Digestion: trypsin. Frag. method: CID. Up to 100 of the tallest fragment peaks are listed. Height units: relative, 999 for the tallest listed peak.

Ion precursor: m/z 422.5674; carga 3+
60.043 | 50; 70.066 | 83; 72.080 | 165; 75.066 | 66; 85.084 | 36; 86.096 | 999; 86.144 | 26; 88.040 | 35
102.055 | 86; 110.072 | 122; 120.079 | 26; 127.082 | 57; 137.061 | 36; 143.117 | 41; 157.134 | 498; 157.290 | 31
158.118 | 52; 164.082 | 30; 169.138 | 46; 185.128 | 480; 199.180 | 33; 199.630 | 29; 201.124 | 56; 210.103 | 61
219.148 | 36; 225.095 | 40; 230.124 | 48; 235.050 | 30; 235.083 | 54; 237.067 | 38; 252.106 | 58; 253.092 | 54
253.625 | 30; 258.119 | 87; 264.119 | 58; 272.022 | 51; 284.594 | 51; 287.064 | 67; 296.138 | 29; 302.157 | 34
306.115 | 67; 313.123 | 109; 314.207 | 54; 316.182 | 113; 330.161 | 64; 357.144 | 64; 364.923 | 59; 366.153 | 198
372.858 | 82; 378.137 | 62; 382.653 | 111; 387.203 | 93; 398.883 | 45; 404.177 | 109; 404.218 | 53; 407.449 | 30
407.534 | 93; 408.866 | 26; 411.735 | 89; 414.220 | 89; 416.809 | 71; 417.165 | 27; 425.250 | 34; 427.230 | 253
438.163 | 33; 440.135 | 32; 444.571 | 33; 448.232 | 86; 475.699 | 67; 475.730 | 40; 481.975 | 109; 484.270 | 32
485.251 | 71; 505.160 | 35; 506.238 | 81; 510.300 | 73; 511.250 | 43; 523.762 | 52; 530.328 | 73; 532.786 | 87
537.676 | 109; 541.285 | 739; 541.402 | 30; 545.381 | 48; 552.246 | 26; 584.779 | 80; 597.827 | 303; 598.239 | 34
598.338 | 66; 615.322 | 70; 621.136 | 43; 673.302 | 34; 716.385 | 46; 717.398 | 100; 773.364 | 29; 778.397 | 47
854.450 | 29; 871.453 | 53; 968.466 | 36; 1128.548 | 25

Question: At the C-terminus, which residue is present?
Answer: Arginine, i.e. R.

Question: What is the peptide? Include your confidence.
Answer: ALLDHADLLER 0.99

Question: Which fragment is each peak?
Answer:
86.096: immonium L/I
88.040: immonium D
102.055: immonium E
110.072: immonium H
157.134: a(2)
185.128: b(2)
253.092: int DH
427.230: y(7)++
530.328: y(4)
541.285: y(9)++
597.827: y(10)++

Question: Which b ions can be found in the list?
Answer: b2.

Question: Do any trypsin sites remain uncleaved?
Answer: None.

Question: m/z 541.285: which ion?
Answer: The annotation at m/z 541.285 is y(9)++, which stands for the last 9 residues (LDHADLLER), charge 2+.